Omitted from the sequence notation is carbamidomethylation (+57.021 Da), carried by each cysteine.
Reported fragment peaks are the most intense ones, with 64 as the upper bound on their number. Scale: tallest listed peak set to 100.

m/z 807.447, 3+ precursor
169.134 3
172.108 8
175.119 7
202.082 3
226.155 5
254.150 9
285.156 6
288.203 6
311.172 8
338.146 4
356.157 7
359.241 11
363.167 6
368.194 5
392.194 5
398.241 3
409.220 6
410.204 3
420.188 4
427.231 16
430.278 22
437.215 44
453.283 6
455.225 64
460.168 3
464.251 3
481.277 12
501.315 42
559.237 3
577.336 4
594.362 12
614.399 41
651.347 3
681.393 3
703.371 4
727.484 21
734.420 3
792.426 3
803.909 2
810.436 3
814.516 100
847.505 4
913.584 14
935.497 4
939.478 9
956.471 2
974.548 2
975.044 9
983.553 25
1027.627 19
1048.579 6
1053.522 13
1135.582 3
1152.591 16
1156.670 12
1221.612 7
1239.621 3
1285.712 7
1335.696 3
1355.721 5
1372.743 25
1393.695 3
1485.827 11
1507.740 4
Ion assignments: y1 at 175.119; b3 at 202.082; internal PGV at 254.150; internal NGL at 285.156; y2 at 288.203; internal PVN at 311.172; b5-H2O at 338.146; b5 at 356.157; y3 at 359.241; internal PVNG at 368.194; internal NGLI at 398.241; a6 at 427.231; y4 at 430.278; b6-H2O at 437.215; b6 at 455.225; internal SEEN at 460.168; internal PVNGL at 481.277; y5 at 501.315; internal PVNGLI at 594.362; y6 at 614.399; b8 at 651.347; y7 at 727.484; y14-H2O^2 at 734.420; y8 at 814.516; y9 at 913.584; b11 at 935.497; y19-H2O^2 at 974.548; y19-NH3^2 at 975.044; y19^2 at 983.553; y10 at 1027.627; b12 at 1048.579; y11 at 1156.670; y12 at 1285.712; y13-NH3 at 1355.721; y13 at 1372.743; b15 at 1393.695; y14 at 1485.827; b16 at 1507.740
Proposed sequence: GGSPGVPVNGLISEENVSLLAAALR
Chance of being right: 99%
Mods: none
Intensity explained: 82%
Bonds covered: 18 of 24
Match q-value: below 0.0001
Organism: Cricetulus griseus
Measured neutral mass: 2419.319 Da
Order not fixed by the main ion series: G1-S3, P4-G5, P7-V8, N9-L11

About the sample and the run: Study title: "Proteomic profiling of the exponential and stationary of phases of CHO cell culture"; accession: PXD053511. The sample was taken from Cricetulus griseus. Conditions of this sample: strain: CHO-K1GS (non-antibody producing); material: cell pellet; medium: CD FortiCHO with 4 mM L-glutamine; treatment: cycloheximide before harvest; dose: 100 µg/ml for 5 min; time: 96 h (exponential phase). Peptides were generated by digestion with trypsin. Mass spectrometer Orbitrap Eclipse, fragmentation HCD.